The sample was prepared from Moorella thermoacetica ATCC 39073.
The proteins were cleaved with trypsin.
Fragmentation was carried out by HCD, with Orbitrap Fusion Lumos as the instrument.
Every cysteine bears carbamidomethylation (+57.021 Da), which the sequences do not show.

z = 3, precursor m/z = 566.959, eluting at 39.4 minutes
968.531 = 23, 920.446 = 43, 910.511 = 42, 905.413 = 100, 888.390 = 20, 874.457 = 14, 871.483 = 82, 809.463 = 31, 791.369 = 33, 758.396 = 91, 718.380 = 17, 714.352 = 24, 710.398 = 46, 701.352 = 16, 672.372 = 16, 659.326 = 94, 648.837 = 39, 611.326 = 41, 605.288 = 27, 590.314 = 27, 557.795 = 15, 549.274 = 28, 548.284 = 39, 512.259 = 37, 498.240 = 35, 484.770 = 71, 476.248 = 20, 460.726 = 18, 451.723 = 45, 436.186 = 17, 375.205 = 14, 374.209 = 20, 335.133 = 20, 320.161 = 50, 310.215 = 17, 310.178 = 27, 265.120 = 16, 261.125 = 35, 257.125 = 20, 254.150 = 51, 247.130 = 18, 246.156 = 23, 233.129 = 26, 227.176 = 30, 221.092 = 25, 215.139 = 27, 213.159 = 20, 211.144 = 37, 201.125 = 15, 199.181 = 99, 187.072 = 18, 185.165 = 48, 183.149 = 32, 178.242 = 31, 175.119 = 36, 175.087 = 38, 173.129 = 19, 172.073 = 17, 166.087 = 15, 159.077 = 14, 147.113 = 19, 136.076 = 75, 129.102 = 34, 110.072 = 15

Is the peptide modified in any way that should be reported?
Modifications to report: none.

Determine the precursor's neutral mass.
1697.855 Da, from (m/z − 1.00728) × 3.

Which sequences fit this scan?
1) ASLMGSNQTVVIHEGR, 0.99

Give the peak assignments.
110.07 imm(H), 159.08 b2, 175.12 y1, 254.15 b3-H2O, 498.24 y4, 611.33 y5, 648.84 y12²⁺, 710.40 y6, 714.35 y13²⁺, 809.46 y7, 910.51 y8
Probable co-eluting peptide: LINWENSQK/2 at m/z 566.29, with 147.11 y1, 227.18 b2, 476.25 y4, 605.29 y5, 791.37 y6, 905.41 y7